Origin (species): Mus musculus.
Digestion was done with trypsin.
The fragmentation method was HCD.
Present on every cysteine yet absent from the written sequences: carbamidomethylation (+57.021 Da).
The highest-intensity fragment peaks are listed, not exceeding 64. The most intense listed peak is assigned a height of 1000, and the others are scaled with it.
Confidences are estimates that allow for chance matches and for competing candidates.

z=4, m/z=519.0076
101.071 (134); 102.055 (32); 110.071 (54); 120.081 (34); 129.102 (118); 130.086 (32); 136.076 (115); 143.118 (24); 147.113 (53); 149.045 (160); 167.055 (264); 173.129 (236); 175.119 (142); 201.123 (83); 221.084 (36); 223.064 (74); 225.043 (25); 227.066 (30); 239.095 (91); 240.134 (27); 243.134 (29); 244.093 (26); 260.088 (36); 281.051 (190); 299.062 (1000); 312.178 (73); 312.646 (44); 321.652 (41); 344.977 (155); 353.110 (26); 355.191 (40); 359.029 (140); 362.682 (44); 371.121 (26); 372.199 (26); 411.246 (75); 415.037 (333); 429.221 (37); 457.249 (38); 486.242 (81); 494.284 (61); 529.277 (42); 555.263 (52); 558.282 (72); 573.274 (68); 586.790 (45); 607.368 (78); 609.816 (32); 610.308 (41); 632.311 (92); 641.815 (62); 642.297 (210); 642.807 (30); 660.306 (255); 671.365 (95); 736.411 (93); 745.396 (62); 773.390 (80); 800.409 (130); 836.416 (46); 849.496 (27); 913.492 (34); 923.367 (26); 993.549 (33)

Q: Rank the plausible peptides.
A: RSQGGSSLQDGSLELM(ox)VHR (firm, 99%)

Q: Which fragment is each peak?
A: 175.12 (y1), 312.18 (y2), 411.25 (y3), 558.28 (y4), 671.37 (y5), 800.41 (y6), 913.49 (y7), 457.25 (y7++), 529.28 (y9++), 586.79 (y10++), 372.20 (b3), 429.22 (b4), 486.24 (b5), 573.27 (b6), 660.31 (b7), 773.39 (b8), 494.28 (y4-CH4SO), 607.37 (y5-CH4SO), 736.41 (y6-CH4SO), 849.50 (y7-CH4SO), 993.55 (y9-CH4SO), 641.82 (y11-H2O++), 555.26 (b6-H2O), 642.30 (b7-H2O), 321.65 (b7-H2O++), 632.31 (a7), 745.40 (a8), 260.09 (int(DGS)), 101.07 (imm(Q)), 102.06 (imm(E)), 110.07 (imm(H))